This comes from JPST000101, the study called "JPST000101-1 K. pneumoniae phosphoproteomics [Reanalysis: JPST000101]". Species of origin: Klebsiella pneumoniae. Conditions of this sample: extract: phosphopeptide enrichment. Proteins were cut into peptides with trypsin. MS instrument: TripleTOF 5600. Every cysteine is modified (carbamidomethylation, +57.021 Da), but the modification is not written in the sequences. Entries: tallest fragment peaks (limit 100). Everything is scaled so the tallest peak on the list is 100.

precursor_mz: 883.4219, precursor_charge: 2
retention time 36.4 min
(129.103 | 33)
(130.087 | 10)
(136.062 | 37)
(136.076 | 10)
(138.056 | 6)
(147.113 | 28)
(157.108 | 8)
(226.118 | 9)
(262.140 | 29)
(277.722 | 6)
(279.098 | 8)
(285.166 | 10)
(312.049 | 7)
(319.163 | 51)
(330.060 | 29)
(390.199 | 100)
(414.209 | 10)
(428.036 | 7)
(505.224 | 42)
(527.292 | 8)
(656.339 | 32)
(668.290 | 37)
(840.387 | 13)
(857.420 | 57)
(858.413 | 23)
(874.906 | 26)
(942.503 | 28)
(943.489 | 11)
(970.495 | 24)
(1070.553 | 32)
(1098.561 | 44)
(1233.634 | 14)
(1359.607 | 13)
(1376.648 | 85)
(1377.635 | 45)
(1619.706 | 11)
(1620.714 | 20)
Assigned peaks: {"147.11": "y1 +K", "262.14": "y2 +D", "319.16": "y3 +G", "390.20": "y4 +A", "505.22": "y5 +D", "668.29": "y6 +Y", "285.17": "b2 +RQ", "414.21": "b3 +E", "527.29": "b4 +I", "656.34": "b5 +E", "857.42": "b7 +SN", "970.50": "b8 +L", "1098.56": "b9 +Q", "1376.65": "b11 +YD", "1619.71": "b14 +AGD", "129.10": "y1-18", "130.09": "y1-17", "840.39": "b7-17", "1359.61": "b11-17", "942.50": "a8", "1070.55": "a9", "874.91": "precursor-17^2", "279.10": "internal-YD", "136.08": "Imm-Y", "1620.71": "b14 M+1"}
Top hit: RQEIESNLQYDAGDK (confident)
Monoisotopic mass: 1764.8279 Da; Precursor error: +0.8 ppm; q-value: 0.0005; Precursor neutral mass: 1764.829 Da